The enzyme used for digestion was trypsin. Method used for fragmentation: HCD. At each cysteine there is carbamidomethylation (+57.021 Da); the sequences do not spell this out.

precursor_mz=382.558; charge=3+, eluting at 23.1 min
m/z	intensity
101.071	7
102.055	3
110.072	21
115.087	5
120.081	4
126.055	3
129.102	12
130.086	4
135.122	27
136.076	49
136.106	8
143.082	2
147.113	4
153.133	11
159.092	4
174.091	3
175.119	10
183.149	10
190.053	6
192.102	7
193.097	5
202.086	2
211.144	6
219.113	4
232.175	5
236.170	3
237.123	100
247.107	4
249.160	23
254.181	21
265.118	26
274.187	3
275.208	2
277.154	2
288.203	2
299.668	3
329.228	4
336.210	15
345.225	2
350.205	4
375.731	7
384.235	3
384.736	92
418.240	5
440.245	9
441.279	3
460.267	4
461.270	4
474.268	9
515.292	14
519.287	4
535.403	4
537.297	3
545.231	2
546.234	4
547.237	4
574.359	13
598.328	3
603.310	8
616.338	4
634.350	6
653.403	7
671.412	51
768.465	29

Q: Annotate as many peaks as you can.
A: y(1) +K[+6.0201] at 153.133; y(2) +T at 254.181; y(4) +GE at 440.245; y(5) +K[+6.0201] at 574.359; y(6) +P at 671.412; y(6)^2+ at 336.210; y(7) +P at 768.465; y(7)^2+ at 384.736; y(8)^2+ +I at 441.279; b(2) +TY at 265.118; y(1)-H2O at 135.122; y(1)-NH3 at 136.106; y(2)-H2O at 236.170; y(6)-H2O at 653.403; y(7)-H2O^2+ at 375.731; b(2)-H2O at 247.107; a(2) at 237.123; a(3) at 350.205; IP-CO internal at 183.149; IP internal at 211.144; PK[+6.0201] internal at 232.175; YI-CO internal at 249.160; YI internal at 277.154; PPK[+6.0201] internal at 329.228; PK[+6.0201]GE internal at 418.240; PPK[+6.0201]GE internal at 515.292; PK[+6.0201]GET internal at 519.287; PPK[+6.0201]GET internal at 616.338; imm E at 102.055; imm Y at 136.076

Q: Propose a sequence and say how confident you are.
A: TYIPPK[+6.0201]GETK[+6.0201] [almost certain, 99%]

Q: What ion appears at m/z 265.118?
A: m/z 265.118, ion b(2), the first 2 residues (TY), charge 1+.

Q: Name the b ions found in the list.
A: b2.